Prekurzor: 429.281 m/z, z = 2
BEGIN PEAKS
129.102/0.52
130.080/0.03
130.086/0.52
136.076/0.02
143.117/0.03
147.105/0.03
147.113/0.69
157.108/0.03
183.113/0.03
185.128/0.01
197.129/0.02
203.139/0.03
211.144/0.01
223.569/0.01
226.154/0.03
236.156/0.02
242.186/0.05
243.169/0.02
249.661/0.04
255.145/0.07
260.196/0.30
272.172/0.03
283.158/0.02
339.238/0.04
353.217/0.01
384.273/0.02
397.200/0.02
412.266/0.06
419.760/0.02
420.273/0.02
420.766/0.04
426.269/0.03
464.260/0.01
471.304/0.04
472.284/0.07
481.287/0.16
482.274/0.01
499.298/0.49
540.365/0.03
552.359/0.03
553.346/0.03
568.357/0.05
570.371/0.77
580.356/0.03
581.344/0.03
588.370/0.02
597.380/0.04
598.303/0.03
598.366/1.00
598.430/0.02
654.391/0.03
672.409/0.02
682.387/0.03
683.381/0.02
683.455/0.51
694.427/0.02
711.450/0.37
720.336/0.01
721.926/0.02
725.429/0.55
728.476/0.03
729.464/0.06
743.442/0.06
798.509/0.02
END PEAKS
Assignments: {"598.366": "b6", "570.371": "a6", "147.113": "y1", "129.102": "y1-18", "130.086": "y1-17", "683.455": "a7", "499.298": "b5", "711.450": "b7", "260.196": "y2", "481.287": "b5-18", "412.266": "b4", "242.186": "y2-18", "420.766": "precursor-17^2", "471.304": "a5", "581.344": "b6-17", "580.356": "b6-18", "588.370": "y6", "420.273": "precursor-18^2", "384.273": "a4", "694.427": "b7-17", "243.169": "y2-17", "482.274": "b5-17", "185.128": "int(LA)"}
Ranking:
1. RLAASVLK (confidence 0.95)
Molecular formula: C38H72N12O10; Calculated mass: 856.5494 Da; Bond coverage: 5 of 7; Protein: Ribosomal protein L19 (AXG93_1062s1260, A0A176W4P0); Protein positions: 9-16; Organism: Marchantia polymorpha; Measured neutral mass: 856.547 Da

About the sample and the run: The sample under study is from Marchantia polymorpha. enzyme=trypsin. Fragment spectra were generated by HCD and measured on Orbitrap Exploris 480.